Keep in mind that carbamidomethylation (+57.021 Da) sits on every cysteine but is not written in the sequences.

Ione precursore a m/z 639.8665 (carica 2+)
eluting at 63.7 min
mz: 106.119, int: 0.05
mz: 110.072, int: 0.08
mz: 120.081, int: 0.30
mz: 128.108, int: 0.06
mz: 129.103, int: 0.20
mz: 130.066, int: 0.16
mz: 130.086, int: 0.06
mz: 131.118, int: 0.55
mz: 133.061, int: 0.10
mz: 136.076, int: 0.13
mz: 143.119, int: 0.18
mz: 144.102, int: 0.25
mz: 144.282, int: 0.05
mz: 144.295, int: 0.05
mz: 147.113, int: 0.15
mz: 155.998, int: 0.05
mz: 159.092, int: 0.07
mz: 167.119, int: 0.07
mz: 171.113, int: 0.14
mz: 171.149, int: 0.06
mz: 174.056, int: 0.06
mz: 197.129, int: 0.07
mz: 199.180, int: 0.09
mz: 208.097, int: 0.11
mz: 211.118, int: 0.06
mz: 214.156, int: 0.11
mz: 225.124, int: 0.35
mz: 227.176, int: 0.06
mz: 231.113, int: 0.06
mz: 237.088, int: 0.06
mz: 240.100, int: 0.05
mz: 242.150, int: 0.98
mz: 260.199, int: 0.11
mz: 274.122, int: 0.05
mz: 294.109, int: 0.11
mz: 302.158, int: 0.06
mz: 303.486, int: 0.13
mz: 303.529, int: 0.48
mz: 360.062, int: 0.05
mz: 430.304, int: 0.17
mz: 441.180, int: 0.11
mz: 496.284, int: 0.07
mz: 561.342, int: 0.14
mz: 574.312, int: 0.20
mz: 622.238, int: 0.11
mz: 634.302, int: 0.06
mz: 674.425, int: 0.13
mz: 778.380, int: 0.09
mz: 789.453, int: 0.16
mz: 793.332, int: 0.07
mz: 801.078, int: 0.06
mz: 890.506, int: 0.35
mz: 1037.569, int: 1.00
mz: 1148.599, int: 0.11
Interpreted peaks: {"y1+": 147.11, "y2+": 260.20, "y4+": 430.30, "y5+": 561.34, "y6+": 674.43, "y7+": 789.45, "y8+": 890.51, "y9+": 1037.57, "b2+": 242.15, "y1-H2O+": 129.10, "y1-NH3+": 130.09, "y10-NH3+": 1148.60, "y10-H2O++": 574.31, "b2-NH3+": 225.12, "a2+": 214.16, "internal GI-CO": 143.12, "internal GI": 171.11, "internal II-CO": 199.18, "internal II": 227.18, "imm. F": 120.08}
Leading candidate: LQFTDLMGIIK (0.90)
Theoretical neutral mass: 1277.7053 Da
Matched intensity: 58%
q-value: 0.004
Protein: Glutamine synthetase (glnA, A0ABT6TFL8)
Order not fixed by the main ion series: L1-Q2, G8-I9

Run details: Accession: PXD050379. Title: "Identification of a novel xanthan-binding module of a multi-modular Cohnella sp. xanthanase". The biological source of the sample is Cohnella sp. Conditions of this sample: strain: 56 VKM B-36720; genome: JAZDQE000000000; material: culture supernatant (secretome); extract: in-gel tryptic digest. The digest was prepared with trypsin. Fragment spectra were generated by HCD and measured on Q Exactive HF.